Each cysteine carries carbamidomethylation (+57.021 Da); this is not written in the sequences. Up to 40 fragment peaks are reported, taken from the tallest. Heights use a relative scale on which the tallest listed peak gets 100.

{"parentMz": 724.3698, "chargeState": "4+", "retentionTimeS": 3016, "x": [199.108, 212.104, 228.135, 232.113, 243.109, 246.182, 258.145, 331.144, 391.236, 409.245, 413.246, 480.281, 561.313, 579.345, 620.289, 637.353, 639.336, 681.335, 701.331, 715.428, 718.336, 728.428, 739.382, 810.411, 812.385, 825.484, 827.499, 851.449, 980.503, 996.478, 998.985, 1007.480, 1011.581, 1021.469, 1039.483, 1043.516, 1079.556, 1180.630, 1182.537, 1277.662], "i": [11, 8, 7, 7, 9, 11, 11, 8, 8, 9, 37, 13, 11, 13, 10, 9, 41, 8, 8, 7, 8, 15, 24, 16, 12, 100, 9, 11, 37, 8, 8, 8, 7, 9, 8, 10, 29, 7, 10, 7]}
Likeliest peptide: NQVHTTMLNPNVHIIGEDAACVAYVK
Probability correct: 0.90
Other contenders: nothing close
Elemental formula: C125H200N36O39S2
Theoretical neutral mass: 2893.4215 Da
Precursor mass error: +9.9 ppm
Explained intensity: 32%
Residues the ladder does not order: N1-Q2, V3-T6, L8-N9, P10-I15, G16-E17, V25-K26
Identified fragments: 243.109 (b2), 246.182 (y2), 331.144 (int ACV), 391.236 (y3-H2O), 409.245 (y3), 480.281 (y4), 561.313 (int PNVHI), 579.345 (y5), 681.335 (b6), 739.382 (y6), 810.411 (y7), 812.385 (b7), 996.478 (y9), 998.985 (b18-NH3(2+)), 1007.480 (b18(2+)), 1021.469 (b9-H2O), 1039.483 (b9), 1182.537 (y11)
Looks chimeric with: GNPTVEVDLFTEK (2+, m/z 724.87): 637.353 (y5), 851.449 (y7), 1079.556 (y9), 1277.662 (y11)

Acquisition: Protein digestion was performed with trypsin. Fragmentation by HCD.